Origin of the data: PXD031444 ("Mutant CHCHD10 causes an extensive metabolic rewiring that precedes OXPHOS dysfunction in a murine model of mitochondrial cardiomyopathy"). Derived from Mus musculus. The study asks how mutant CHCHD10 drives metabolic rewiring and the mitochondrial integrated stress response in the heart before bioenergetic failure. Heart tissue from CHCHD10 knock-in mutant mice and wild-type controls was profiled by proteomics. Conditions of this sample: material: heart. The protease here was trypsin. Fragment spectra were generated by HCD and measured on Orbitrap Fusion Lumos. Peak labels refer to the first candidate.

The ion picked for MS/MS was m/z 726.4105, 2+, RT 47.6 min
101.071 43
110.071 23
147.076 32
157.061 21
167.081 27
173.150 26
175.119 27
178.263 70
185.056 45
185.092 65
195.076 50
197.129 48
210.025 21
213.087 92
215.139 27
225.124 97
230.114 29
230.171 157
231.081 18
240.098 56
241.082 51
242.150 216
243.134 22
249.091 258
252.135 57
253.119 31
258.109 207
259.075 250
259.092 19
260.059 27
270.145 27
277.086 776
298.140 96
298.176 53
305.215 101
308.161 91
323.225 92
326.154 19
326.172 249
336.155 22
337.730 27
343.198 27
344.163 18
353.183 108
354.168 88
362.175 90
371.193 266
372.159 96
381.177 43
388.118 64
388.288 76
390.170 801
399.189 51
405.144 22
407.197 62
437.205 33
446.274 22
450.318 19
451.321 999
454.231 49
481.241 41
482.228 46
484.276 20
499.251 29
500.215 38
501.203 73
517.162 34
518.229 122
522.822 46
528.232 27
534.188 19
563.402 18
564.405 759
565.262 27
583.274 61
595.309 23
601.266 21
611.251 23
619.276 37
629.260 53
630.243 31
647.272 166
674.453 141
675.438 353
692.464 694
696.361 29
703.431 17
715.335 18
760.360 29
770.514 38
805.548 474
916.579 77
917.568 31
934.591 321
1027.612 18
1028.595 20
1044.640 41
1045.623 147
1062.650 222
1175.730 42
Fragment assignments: imm(Q) at 101.071, b2-CH4SO at 213.087, internal EL-CO at 215.139, internal EL-H2O at 225.124, internal QE-CO at 230.114, internal QE-H2O at 240.098, internal LQ at 242.150, internal EL at 243.134, a2 at 249.091, internal QE at 258.109, b2-H2O at 259.075, b2 at 277.086, intact tag at 305.215, b3-CH4SO at 326.172, internal ELQ-H2O at 353.183, a3 at 362.175, internal ELQ at 371.193, b3-H2O at 372.159, b3 at 390.170, y1 at 451.321, b4-CH4SO at 454.231, internal LQEI at 484.276, internal QEIQ at 499.251, b4-H2O at 500.215, b4-NH3 at 501.203, b4 at 518.229, y6-H2O 2+ at 522.822, y2 at 564.405, b5-CH4SO at 583.274, a5 at 619.276, b5-H2O at 629.260, b5-NH3 at 630.243, b5 at 647.272, y3-H2O at 674.453, y3-NH3 at 675.438, y3 at 692.464, b6-CH4SO at 696.361, b6 at 760.360, y4 at 805.548, y5-H2O at 916.579, y5-NH3 at 917.568, y5 at 934.591, y6-H2O at 1044.640, y6-NH3 at 1045.623, y6 at 1062.650, y7 at 1175.730
Likeliest peptide: M(ox)ELQEIQLK(tmtpro)
Posterior probability: 50%
Competing matches: M(ox)EIQEIQLK(tmtpro) [50%]
Precursor neutral mass: 1450.806 Da